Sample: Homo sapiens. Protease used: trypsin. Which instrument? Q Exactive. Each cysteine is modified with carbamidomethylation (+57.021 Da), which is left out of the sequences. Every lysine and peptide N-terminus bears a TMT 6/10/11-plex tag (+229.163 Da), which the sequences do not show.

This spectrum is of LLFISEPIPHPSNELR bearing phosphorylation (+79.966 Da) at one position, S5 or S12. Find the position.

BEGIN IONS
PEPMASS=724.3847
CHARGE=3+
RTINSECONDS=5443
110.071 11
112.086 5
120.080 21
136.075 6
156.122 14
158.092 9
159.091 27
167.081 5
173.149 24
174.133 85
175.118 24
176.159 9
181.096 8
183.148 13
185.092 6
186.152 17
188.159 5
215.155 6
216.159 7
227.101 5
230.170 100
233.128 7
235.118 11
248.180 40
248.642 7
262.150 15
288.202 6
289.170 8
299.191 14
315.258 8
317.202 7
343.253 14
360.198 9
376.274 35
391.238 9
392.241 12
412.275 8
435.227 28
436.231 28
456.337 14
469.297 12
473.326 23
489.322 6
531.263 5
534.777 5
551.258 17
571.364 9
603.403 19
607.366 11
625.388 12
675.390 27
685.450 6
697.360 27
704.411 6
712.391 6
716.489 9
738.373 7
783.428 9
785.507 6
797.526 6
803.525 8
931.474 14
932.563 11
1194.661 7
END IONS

Position of the modification: S12. Written out: LLFISEPIPHPS[Phospho]NELR. The ions b5 at 803.525 and b6 at 932.563 fit S12 and not S5.

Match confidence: high
Labelled peaks: 110.071: immonium H; 112.086: immonium R-NH3; 120.080: immonium F; 158.092: y1-NH3; 175.118: y1; 230.170: tag ion; 288.202: y2; 315.258: a1; 343.253: b1; 456.337: b2; 603.403: b3; 697.360: y6-H3PO4; 716.489: b4; 785.507: b5-H2O; 803.525: b5; 931.474: y8-H3PO4; 932.563: b6